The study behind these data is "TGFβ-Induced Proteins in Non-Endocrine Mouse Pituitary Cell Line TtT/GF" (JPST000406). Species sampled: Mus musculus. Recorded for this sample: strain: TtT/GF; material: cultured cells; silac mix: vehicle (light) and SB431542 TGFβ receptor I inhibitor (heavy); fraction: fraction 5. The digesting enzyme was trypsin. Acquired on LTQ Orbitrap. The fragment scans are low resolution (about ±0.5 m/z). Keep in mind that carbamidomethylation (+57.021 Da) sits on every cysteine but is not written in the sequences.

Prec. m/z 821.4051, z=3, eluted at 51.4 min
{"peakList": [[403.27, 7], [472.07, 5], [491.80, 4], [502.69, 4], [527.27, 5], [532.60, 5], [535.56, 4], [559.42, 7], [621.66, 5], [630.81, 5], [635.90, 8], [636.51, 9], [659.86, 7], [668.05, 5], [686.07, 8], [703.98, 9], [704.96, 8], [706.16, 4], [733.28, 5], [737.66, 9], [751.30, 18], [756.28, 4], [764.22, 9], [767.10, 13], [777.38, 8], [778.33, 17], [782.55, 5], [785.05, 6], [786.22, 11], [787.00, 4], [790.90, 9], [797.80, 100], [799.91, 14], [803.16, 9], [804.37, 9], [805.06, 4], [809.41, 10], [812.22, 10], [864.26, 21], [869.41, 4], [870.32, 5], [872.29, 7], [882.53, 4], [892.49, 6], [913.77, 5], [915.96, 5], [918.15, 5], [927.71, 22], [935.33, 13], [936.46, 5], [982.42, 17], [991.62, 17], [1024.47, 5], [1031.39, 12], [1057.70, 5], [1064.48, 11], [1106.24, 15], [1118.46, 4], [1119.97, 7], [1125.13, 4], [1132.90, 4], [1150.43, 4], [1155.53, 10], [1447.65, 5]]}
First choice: YSVLQQHAEADGVEALDSTSHAK(+6)
Posterior probability: 0.99
Mods: a heavy SILAC label on K23
Chemical formula: C98[13C]6H162N30O39
Theoretical neutral mass: 2461.1817 Da
Explained intensity: 31%
Protein: Sortilin (Sort1, Q6PHU5)
Residues: 790-812
Taxon: Mus musculus
Observed mass: 2461.193 Da
Annotation: 621.66 is b11++, 636.51 is y6+, 703.98 is y14++, 733.28 is y7-H2O+, 751.30 is y7+, 764.22 is b14++, 767.10 is y22+++, 790.90 is b15-H2O++, 799.91 is b15++, 804.37 is y16++, 864.26 is y8+, 872.29 is y17++, 935.33 is y9+, 991.62 is y19-H2O++, 1064.48 is y10+, 1119.97 is b21++, 1155.53 is b22++